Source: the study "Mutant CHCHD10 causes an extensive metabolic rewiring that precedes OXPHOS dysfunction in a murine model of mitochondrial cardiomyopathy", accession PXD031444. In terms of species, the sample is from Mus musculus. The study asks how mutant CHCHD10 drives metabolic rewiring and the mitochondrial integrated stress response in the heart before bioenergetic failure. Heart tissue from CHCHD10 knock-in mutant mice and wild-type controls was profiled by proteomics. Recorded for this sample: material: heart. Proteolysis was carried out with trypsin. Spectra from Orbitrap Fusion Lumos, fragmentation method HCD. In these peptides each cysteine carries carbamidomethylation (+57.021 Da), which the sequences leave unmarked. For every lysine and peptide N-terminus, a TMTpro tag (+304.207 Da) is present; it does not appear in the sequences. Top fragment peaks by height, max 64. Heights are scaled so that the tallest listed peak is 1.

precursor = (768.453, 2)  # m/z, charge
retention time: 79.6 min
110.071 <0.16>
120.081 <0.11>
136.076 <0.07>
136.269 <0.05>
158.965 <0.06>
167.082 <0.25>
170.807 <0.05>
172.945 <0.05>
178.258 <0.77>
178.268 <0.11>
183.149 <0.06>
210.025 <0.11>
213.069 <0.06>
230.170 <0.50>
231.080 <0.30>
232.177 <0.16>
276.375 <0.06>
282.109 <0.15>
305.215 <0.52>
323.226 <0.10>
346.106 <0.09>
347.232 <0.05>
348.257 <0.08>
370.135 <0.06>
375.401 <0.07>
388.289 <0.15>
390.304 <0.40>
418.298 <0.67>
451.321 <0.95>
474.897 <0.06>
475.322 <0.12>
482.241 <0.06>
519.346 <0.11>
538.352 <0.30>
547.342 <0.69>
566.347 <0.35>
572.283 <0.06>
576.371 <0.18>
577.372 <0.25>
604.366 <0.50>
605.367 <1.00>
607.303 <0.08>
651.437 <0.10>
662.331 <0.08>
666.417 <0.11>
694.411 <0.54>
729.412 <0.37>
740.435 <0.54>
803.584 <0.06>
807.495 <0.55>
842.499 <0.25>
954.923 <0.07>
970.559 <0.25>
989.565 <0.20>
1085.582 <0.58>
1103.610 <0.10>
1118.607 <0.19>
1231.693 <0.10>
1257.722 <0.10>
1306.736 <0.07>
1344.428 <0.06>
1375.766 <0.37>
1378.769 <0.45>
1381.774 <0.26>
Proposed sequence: LEFLYDK (prob. 99%)
Intensity explained: 45%
Cleavages seen: 6 of 6
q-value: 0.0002
Taxon: Mus musculus
Observed mass: 1534.891 Da
Fragment annotation: imm. F 120.081, imm. Y 136.076, tag ion 305.215, a(1) 390.304, b(1) 418.298, y(1) 451.321, a(2) 519.346, b(2) 547.342, y(2) 566.347, a(3) 666.417, b(3) 694.411, y(3) 729.412, b(4) 807.495, y(4) 842.499, b(5) 970.559, y(5) 989.565, b(6) 1085.582, y(6) 1118.607